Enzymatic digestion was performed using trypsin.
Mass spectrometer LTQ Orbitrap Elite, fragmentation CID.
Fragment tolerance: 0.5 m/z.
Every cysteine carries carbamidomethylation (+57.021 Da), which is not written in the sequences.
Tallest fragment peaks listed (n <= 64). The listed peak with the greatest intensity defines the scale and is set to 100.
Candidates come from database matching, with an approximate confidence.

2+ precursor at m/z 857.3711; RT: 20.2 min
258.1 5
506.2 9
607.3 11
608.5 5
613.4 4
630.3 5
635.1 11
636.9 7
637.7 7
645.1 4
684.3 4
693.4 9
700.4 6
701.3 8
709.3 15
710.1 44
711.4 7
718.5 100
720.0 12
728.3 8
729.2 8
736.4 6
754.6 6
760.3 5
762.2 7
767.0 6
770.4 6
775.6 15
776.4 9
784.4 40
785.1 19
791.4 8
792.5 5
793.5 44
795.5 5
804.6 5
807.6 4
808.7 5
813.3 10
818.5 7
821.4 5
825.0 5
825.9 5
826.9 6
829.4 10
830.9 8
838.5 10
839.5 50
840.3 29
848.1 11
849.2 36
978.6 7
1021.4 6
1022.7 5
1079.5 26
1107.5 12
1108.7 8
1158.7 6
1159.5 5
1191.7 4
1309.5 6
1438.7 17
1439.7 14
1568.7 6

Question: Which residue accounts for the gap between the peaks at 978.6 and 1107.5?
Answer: Subtraction gives 128.9, which matches the residue mass of glutamate (E) (129.0).

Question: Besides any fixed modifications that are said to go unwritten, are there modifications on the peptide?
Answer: No modification to report.

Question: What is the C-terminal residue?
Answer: Lysine, K.

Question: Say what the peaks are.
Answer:
y(4)	506.2
y(5) +T	607.3
y(6) +E	736.4
y(8) +RE	1021.4
y(9) +H	1158.7
y(10)++ +N	636.9
y(11)++ +Y	718.5
b(5)	693.4
b(7) +RE	978.6
b(8) +E	1107.5
b(10) +TT	1309.5
b(11) +E	1438.7
b(11)++	720.0
b(12)++ +E	784.4
y(2)-H2O	258.1
y(11)-H2O++	709.3
a(6)	821.4
a(8)	1079.5
y(5) isotope	608.5
b(8) isotope	1108.7
y(9) isotope	1159.5
b(11) isotope	1439.7

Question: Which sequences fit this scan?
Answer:
1) YDYNHREETTEEK 0.99

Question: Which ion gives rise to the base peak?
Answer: The ion y(11)++ accounts for m/z 718.5: the last 11 residues (YNHREETTEEK), charge 2+.